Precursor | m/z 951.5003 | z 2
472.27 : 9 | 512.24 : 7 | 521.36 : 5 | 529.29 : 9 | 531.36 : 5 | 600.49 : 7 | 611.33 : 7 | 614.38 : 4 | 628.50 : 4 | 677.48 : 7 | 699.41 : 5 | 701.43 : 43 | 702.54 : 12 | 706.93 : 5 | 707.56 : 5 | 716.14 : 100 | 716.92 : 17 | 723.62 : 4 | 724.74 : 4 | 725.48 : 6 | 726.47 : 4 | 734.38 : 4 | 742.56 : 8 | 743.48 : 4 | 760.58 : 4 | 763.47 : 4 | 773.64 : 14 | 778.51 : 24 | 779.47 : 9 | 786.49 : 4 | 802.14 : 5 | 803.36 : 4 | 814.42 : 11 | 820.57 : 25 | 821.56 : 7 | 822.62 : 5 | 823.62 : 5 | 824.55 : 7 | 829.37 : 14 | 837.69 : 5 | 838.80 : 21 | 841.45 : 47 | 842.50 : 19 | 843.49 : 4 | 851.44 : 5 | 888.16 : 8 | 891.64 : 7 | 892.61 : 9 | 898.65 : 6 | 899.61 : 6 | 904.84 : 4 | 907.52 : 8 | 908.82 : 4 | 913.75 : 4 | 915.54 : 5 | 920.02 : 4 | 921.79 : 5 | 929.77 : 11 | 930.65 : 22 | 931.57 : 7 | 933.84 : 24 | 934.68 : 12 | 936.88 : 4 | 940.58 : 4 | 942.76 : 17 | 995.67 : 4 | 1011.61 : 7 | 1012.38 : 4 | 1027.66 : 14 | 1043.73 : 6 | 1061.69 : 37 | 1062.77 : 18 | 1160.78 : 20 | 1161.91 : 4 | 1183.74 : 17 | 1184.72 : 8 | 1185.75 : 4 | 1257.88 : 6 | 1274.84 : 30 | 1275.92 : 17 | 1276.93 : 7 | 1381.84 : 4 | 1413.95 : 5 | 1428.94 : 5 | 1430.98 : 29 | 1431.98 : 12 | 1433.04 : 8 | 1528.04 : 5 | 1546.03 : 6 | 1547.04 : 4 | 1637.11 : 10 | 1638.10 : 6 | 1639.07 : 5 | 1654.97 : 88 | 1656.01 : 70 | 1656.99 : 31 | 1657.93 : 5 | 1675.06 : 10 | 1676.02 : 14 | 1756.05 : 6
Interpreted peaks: b4+ at 472.27 | y5+ at 521.36 | b5+ at 529.29 | y10++ at 531.36 | a6+ at 600.49 | b6+ at 628.50 | y6+ at 677.48 | y14++ at 716.14 | b7-NH3+ at 725.48 | b7+ at 742.56 | b7+ isotope at 743.48 | y7-H2O+ at 760.58 | y15++ at 773.64 | y7+ at 778.51 | y7+ isotope at 779.47 | b8-H2O+ at 823.62 | b8-NH3+ at 824.55 | b8+ at 841.45 | b8+ isotope at 842.50 | y8+ at 891.64 | y9-H2O+ at 930.65 | p-H2O++ at 942.76 | b10+ at 1011.61 | y10-H2O+ at 1043.73 | y10+ at 1061.69 | y10+ isotope at 1062.77 | y11+ at 1160.78 | y11+ isotope at 1161.91 | y12+ at 1274.84 | y12+ isotope at 1275.92 | b13+ at 1381.84 | y14-NH3+ at 1413.95 | y14+ at 1430.98 | y14+ isotope at 1431.98 | y15+ at 1546.03 | y15+ isotope at 1547.04 | b16+ at 1654.97 | b16+ isotope at 1656.01 | y16+ at 1675.06
Proposed peptide: [Carbamidomethyl]-AVEDGVNVIGLTRGTDTK, 0.65

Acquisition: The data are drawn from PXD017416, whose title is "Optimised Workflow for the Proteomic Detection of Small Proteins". Sample from Bacillus subtilis subsp. subtilis str. 168. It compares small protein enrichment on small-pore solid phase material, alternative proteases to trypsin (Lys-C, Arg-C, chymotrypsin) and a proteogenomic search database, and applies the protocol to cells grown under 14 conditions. Sample conditions: strain: 168 trp+; material: cells (intracellular proteins); extract: Lys-C digest; method: LTQ Orbitrap Elite, CID. The peptides result from digestion with trypsin. Fragmentation was carried out by CID. MS2 resolution: low (0.5 m/z tolerance).